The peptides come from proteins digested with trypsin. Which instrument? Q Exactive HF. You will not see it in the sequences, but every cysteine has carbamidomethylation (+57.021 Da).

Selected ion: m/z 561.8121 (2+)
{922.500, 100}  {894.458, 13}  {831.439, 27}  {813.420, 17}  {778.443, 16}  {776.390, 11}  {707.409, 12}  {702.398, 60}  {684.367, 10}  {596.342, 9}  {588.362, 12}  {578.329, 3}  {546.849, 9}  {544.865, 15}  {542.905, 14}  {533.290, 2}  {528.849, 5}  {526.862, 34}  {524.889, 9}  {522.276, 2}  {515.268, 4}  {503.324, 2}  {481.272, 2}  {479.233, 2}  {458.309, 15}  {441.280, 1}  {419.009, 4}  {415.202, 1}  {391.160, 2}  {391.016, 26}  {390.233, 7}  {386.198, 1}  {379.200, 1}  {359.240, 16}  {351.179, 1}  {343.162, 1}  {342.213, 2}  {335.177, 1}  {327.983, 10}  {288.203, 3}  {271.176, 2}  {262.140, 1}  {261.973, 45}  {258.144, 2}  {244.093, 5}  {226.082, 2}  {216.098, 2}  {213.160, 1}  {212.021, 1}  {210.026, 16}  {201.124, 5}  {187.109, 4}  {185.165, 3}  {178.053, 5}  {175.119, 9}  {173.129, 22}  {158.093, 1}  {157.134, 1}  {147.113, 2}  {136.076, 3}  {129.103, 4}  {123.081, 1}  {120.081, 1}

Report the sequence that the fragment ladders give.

The neutral mass of the precursor (m/z 561.8121, 2+) is 1121.610 Da.

y ions: C-terminus first, starting mass water plus a proton (19.018):
y1 147.113: +128.095 = K
y2 262.140: +115.027 = D
y3 390.233: +128.093 = K
y4 503.324: +113.091 = L/I
y6 707.409: +204.085 = a mass that would fit F + G
y7 778.443: +71.034 = A
y9 922.500: +144.057 = a mass that would fit G + S
Subtract the last y ion from the whole peptide (MH+): 200.12 = a mass that would fit L/I + S, or T + V

From the N-terminus, the b series, with one proton (1.007) as its origin:
b2 201.124: +200.117 = a mass that would fit L/I + S, or T + V
b3 258.144: +57.020 = G

From b 258.144, y 778.443 and the neutral mass: 87.04 = S

These steps get as far as [gap 200.117]GSA[gap 204.085]LKDK, leaving the gaps open. Mass does not tell L from I, so L stands for either.

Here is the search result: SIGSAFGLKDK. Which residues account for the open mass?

- SI: calculated 200.116, observed 200.117
- FG: calculated 204.090, observed 204.085
Peptide mass: 1121.608 Da (calculated).

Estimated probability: 99%
Annotated peaks: [(120.081, "F immonium"), (129.103, "y1-H2O"), (147.113, "y1"), (173.129, "a2"), (201.124, "b2"), (216.098, "int(GSA)"), (258.144, "b3"), (262.140, "y2"), (390.233, "y3"), (503.324, "y4"), (707.409, "y6"), (778.443, "y7"), (922.500, "y9")]